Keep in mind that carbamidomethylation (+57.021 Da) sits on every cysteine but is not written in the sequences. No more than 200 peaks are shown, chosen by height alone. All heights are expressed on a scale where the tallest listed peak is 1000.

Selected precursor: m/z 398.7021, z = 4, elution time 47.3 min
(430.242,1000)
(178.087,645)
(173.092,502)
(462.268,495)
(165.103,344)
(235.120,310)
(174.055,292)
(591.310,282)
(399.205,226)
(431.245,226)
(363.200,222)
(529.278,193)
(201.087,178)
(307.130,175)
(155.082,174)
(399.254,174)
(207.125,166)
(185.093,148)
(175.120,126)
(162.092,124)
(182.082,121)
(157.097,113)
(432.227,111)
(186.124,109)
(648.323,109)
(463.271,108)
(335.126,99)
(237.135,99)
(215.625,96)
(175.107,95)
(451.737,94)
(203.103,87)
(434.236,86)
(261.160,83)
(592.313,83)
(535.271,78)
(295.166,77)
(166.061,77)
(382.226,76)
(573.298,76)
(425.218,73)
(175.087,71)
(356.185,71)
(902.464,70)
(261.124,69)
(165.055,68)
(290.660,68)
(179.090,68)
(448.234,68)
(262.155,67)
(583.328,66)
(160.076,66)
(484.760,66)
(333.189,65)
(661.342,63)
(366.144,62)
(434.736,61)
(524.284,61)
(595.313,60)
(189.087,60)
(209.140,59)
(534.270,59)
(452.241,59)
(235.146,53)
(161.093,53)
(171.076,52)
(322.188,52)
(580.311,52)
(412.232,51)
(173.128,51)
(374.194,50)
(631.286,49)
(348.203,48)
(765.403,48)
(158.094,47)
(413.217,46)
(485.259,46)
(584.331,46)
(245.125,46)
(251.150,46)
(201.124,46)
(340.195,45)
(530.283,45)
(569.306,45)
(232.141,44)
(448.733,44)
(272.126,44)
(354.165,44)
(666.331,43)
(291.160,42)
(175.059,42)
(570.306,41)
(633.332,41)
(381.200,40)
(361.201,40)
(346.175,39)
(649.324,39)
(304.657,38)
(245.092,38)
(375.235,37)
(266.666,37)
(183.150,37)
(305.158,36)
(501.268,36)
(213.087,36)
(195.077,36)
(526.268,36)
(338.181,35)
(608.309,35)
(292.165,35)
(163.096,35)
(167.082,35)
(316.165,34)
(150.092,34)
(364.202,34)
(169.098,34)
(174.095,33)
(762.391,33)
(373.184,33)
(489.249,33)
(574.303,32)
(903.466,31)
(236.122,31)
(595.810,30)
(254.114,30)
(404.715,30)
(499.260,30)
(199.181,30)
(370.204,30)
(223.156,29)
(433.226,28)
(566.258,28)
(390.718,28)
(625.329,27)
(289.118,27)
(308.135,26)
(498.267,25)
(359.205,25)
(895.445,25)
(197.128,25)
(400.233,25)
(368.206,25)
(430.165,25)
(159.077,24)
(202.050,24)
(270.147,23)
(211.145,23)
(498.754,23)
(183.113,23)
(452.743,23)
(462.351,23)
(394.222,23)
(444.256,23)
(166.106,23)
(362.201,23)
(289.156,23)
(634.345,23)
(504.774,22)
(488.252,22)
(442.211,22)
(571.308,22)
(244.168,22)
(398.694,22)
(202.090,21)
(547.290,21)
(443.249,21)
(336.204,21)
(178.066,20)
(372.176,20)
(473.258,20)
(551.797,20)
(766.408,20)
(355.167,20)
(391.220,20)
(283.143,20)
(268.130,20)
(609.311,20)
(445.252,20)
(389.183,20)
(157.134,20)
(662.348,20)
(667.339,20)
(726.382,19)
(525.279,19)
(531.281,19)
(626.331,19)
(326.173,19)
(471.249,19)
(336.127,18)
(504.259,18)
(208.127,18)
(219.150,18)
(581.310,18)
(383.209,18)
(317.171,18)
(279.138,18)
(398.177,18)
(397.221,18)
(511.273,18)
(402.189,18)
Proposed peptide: AETTSTVHVHPHLY - 90%
Mods: none
Elemental formula: C71H106N20O22
Calculated monoisotopic mass: 1590.7791 Da
Explained intensity: 14%
Backbone bonds with an ion: 11 of 13
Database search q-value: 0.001
Precursor neutral mass: 1590.779 Da
Cleavage: one end was not made by the enzyme
Order taken from the database: A1-E2
Fragment ions:
a2+ 173.092
a2+ M+1 174.095
y1+ 182.082
b2+ 201.087
b2+ M+1 202.090
y2+ 295.166
y6++ 383.209
y3+ 432.227
y3+ M+1 433.226
y7++ 451.737
y7++ M+1 452.241
y7++ M+2 452.743
y8++ 501.268
y4+ 529.278
y4+ M+1 530.283
y9++ 551.797
y10++ 595.313
y10++ M+1 595.810
y5+ 666.331
y5+ M+1 667.339
y6+ 765.403
y6+ M+1 766.408
y7+ 902.464
y7+ M+1 903.466

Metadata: The sample under study is from Bombyx mori. Cryo-milled whole animals lysed in LDS/DTT, short NuPAGE gel run, in-gel trypsin digestion, C18 StageTips; 50 cm C18 nanoLC, Orbitrap Exploris 480, positive mode, top-20 DDA; MaxQuant LFQ. The sample: material: whole animal; time: egg, freshly laid (white); stage: egg. The digesting enzyme was trypsin. The instrument was Orbitrap Exploris 480, and the fragmentation method was HCD.